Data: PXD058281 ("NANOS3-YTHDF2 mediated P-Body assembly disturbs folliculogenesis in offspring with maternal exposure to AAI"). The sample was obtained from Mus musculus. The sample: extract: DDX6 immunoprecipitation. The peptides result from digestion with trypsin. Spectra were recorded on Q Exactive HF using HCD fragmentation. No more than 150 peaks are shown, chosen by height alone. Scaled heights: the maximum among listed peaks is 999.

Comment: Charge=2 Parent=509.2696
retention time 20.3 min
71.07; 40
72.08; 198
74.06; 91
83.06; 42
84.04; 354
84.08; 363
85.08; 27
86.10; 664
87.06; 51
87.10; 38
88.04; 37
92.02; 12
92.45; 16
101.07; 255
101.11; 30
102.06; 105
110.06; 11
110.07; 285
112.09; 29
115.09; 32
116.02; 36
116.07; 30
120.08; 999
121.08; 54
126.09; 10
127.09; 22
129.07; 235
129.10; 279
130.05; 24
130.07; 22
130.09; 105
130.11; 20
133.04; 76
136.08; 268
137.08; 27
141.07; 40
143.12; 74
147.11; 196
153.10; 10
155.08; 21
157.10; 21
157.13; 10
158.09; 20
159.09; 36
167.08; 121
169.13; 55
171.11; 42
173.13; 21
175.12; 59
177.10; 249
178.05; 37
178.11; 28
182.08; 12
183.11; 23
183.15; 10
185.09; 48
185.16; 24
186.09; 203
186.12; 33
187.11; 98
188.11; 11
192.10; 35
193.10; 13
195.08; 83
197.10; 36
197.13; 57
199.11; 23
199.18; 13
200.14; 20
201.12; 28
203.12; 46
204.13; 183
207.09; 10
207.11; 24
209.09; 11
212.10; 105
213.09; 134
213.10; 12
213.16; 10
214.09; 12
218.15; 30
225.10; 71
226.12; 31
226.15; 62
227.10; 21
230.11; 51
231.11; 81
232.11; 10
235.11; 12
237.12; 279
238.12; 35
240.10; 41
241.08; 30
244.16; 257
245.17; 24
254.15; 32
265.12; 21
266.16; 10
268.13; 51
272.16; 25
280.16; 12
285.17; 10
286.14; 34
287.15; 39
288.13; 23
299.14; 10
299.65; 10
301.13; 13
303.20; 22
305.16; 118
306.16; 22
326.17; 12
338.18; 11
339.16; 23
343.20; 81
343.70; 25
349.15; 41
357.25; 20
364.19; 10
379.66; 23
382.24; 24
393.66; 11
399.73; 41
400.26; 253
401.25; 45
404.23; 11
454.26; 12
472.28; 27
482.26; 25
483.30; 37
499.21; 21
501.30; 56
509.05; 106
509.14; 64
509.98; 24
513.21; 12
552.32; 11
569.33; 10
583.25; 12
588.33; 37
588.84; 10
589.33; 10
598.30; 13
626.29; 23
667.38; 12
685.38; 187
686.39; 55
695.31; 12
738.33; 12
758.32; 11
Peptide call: GAGFPSTPVGK
Estimated confidence: secure, 99%
Mods: none
Elemental formula: C46H72N12O14
Calculated mass: 1016.5291 Da
Error: -4.4 ppm
Intensity explained: 43%
Bonds covered: 9 of 10
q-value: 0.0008
Protein: Protein LSM14 homolog B (Lsm14b, Q8CGC4)
Residues: 143-153
Neutral mass: 1016.525 Da
Identified fragments: 120.08 immonium F | 84.08 immonium K-17 | 129.10 y1-18 | 101.07 a2 | 400.26 y4 | 129.07 b2 | 186.09 b3 | 72.08 immonium V | 147.11 y1 | 685.38 y7 | 204.13 y2 | 130.09 y1-17 | 187.11 y2-17 | 74.06 immonium T | 343.20 y7^2 | 501.30 y5 | 686.39 y7 13C | 121.08 immonium F 13C | 268.13 int. PST-18 | 483.30 y5-18 | 588.33 y6 | 286.14 int. PST | 186.12 y2-18 | 254.15 int. PVG | 101.11 immonium K | 85.08 immonium K-17 13C | 343.70 y7^2 13C | 482.26 int. PSTPV | 382.24 y4-18 | 303.20 y3 | 158.09 a3 | 667.38 y7-18 | 188.11 y2-17 13C | 589.33 y6 13C